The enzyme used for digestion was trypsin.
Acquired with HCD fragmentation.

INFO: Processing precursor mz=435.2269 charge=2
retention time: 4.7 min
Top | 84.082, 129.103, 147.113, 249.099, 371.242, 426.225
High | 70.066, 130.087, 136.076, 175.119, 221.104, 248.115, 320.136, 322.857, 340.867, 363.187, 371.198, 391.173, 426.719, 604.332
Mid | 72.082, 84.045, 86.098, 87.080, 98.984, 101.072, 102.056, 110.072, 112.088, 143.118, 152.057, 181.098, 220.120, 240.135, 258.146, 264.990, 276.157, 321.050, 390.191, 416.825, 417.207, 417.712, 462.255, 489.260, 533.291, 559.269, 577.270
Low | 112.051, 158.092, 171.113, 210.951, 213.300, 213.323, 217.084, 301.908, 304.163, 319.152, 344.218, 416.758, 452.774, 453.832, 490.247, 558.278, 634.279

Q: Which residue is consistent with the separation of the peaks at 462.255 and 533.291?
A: That is a gap of 71.036, so it matches alanine (A) (residue mass 71.037).

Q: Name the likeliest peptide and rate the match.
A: QHAAVSEK (confidence 0.99)

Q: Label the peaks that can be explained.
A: [(84.08, "Imm-K-NH3"), (249.10, "b2-NH3"), (129.10, "y1-H2O"), (147.11, "y1"), (426.23, "p-H2O 2+"), (426.72, "p-NH3 2+"), (130.09, "y1-NH3"), (604.33, "y6"), (363.19, "y3"), (391.17, "b4-NH3"), (248.12, "b2-H2O"), (320.14, "b3-NH3"), (371.20, "y7 2+"), (143.12, "int AV-CO"), (258.15, "y2-H2O"), (110.07, "Imm-H"), (72.08, "Imm-V"), (462.26, "y4"), (102.06, "Imm-E"), (84.05, "Imm-E-H2O"), (533.29, "y5"), (577.27, "b6-NH3"), (276.16, "y2"), (101.07, "a1"), (390.19, "b4-H2O"), (489.26, "b5-H2O"), (490.25, "b5-NH3"), (171.11, "int AV"), (217.08, "int SE"), (319.15, "b3-H2O")]

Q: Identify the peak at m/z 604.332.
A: The ion observed at m/z 604.332 is y6. It represents the last 6 residues (AAVSEK), charge 1+.

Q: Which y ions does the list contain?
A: y1, y2, y3, y4, y5, y6 and y7.

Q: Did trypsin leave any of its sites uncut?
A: The peptide contains none.